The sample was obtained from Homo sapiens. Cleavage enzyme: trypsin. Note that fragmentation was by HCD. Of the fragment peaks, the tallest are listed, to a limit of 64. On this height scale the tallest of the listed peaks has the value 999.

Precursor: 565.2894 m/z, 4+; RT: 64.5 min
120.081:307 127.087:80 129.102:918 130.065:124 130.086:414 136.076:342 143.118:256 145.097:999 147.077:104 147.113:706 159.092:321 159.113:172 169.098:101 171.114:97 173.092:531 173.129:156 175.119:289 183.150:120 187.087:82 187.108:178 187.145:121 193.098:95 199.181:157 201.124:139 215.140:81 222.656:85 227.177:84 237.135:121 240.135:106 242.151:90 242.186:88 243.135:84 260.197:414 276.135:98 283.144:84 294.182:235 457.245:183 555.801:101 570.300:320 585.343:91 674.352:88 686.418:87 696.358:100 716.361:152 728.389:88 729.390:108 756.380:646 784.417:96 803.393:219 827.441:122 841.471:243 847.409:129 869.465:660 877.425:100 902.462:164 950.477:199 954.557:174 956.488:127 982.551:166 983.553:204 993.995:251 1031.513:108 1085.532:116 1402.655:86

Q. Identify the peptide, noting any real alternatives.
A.
1) TAVSSELRTEVEENQKYFK (almost certain, 99%)

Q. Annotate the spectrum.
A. 147.113 y1; 294.182 y2; 457.245 y3; 585.343 y4; 827.441 y6; 956.488 y7; 1085.532 y8; 950.477 y15 2+; 993.995 y16 2+; 173.092 b2; 716.361 b13 2+; 129.102 y1-H2O; 130.086 y1-NH3; 145.097 a2; 120.081 immonium F; 136.076 immonium Y

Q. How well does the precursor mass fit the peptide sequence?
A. Using the theoretical m/z of 565.2879, one obtains an error of +2.6 ppm.

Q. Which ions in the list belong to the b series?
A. b2 and b13.